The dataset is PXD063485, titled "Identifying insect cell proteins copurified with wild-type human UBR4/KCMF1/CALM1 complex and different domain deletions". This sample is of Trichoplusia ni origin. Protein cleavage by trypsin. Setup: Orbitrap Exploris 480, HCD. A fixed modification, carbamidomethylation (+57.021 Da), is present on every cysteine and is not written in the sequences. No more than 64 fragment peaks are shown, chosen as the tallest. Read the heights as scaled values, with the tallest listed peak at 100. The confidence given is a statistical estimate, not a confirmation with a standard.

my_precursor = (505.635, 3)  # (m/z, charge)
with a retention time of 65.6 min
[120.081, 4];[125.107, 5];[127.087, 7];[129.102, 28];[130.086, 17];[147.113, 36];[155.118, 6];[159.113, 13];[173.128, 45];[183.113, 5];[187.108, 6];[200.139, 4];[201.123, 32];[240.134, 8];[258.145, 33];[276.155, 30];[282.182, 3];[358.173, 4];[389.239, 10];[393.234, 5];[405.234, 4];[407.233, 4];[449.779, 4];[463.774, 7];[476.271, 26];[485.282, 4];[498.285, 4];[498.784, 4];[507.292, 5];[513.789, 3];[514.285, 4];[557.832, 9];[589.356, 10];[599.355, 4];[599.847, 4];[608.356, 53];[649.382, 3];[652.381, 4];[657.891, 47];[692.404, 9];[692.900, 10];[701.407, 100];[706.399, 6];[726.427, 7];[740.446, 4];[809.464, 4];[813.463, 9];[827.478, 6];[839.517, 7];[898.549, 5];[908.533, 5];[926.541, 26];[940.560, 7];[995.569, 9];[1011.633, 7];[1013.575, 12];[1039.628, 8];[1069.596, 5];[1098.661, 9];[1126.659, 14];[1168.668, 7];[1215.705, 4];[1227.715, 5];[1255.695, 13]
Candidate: LSVTQRQLLSIEK
Confidence: confident
Also possible: -
Mods: none; Monoisotopic mass: 1513.8828 Da; Intensity explained: 79%; Bond coverage: 10 of 12; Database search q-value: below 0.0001; Protein's organism: Trichoplusia ni; Order taken from the database: Q5-Q7
Labelled peaks:
[120.081, 4] (none);[125.107, 5] (none);[127.087, 7] (none);[129.102, 28] (y(1)-H2O);[130.086, 17] (y(1)-NH3);[147.113, 36] (y(1));[155.118, 6] (none);[159.113, 13] (int. SV-CO);[173.128, 45] (a(2));[183.113, 5] (b(2)-H2O);[187.108, 6] (int. SV);[200.139, 4] (none);[201.123, 32] (b(2));[240.134, 8] (none);[258.145, 33] (y(2)-H2O);[276.155, 30] (y(2));[282.182, 3] (b(3)-H2O);[358.173, 4] (none);[389.239, 10] (y(3));[393.234, 5] (none);[405.234, 4] (none);[407.233, 4] (b(7)++);[449.779, 4] (none);[463.774, 7] (b(8)++);[476.271, 26] (y(4));[485.282, 4] (int. VTQR);[498.285, 4] (none);[498.784, 4] (none);[507.292, 5] (none);[513.789, 3] (none);[514.285, 4] (none);[557.832, 9] (y(9)++);[589.356, 10] (y(5));[599.355, 4] (y(10)-H2O++);[599.847, 4] (y(10)-NH3++);[608.356, 53] (y(10)++);[649.382, 3] (y(11)-NH3++);[652.381, 4] (none);[657.891, 47] (y(11)++);[692.404, 9] (y(12)-H2O++);[692.900, 10] (y(12)-NH3++);[701.407, 100] (y(12)++);[706.399, 6] (none);[726.427, 7] (none);[740.446, 4] (none);[809.464, 4] (none);[813.463, 9] (b(7));[827.478, 6] (none);[839.517, 7] (none);[898.549, 5] (a(8));[908.533, 5] (b(8)-H2O);[926.541, 26] (b(8));[940.560, 7] (none);[995.569, 9] (none);[1011.633, 7] (a(9));[1013.575, 12] (none);[1039.628, 8] (b(9));[1069.596, 5] (none);[1098.661, 9] (a(10));[1126.659, 14] (b(10));[1168.668, 7] (none);[1215.705, 4] (y(10));[1227.715, 5] (none);[1255.695, 13] (none)